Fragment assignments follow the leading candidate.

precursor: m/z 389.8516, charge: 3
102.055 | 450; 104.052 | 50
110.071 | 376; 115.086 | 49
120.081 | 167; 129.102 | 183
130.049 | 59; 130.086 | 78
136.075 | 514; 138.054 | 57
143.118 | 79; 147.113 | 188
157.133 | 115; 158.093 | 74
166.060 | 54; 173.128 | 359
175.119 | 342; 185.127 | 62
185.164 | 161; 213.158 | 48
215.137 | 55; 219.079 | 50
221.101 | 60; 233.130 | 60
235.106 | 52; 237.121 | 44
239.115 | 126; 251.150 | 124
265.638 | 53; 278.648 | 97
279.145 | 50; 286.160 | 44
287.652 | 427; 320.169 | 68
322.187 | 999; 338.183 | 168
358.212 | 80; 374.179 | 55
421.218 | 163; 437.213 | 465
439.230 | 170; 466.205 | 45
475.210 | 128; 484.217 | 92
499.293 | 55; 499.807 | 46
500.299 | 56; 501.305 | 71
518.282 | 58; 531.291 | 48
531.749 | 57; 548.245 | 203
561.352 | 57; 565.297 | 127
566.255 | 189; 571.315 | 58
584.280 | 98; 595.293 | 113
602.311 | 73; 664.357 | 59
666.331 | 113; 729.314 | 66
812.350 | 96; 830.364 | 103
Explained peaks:
175.119	y1
322.187	y2
437.213	y3
566.255	y4
729.314	y5
830.364	y6
484.217	y7++
338.183	b3
439.230	b4
158.093	y1-NH3
548.245	y4-H2O
812.350	y6-H2O
475.210	y7-H2O++
531.749	y8-H2O++
320.169	b3-H2O
421.218	b4-H2O
584.280	b5-H2O
173.128	a2
221.101	int. HT-H2O
239.115	int. HT
251.150	int. IH
102.055	imm. E
110.071	imm. H
120.081	imm. F
136.075	imm. Y
Top hit: SIHTYEDFR
Probability: 0.99
Competing matches: -
PTMs: none
Formula: C52H74N14O17
Calculated monoisotopic mass: 1166.5356 Da
Intensity explained: 64%
Backbone bonds with an ion: 7 of 8
Measured neutral mass: 1166.533 Da
Stretches of unproven order: S1-I2

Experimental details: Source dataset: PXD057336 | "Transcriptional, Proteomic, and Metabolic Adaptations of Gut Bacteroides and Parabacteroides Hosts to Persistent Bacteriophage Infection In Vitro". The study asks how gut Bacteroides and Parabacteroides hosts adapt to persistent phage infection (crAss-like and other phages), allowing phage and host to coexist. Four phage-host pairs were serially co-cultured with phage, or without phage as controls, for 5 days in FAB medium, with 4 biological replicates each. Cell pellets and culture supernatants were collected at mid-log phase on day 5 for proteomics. Digested with trypsin. Spectra from Orbitrap Exploris 480, fragmentation method HCD.